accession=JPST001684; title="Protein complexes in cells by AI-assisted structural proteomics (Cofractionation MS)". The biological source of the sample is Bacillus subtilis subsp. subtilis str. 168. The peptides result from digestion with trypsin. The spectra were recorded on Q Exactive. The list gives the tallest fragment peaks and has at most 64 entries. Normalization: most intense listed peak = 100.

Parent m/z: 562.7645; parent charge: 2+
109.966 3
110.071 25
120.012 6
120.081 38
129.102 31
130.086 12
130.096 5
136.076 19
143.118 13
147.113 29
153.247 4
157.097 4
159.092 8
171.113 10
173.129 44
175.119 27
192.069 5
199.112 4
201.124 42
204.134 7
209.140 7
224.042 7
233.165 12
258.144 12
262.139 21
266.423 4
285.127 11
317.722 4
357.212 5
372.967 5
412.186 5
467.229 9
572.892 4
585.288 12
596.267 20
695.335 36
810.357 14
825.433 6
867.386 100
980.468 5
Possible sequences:
  SGIGDVEYER (prob. 0.99)
Calculated monoisotopic mass: 1123.5146 Da; Share of listed intensity explained: 39%; Bond coverage: 7 of 9; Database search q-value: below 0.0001; From protein: Corrinoid adenosyltransferase (yvqK, O34899); Observed mass: 1123.514 Da; Stretches of unproven order: S1-G2, Y8-E9
Peak assignments: 175.119 (y1), 467.229 (y3), 596.267 (y4), 695.335 (y5), 810.357 (y6), 867.386 (y7), 980.468 (y8), 258.144 (b3), 412.186 (b5-H2O), 136.076 (imm Y)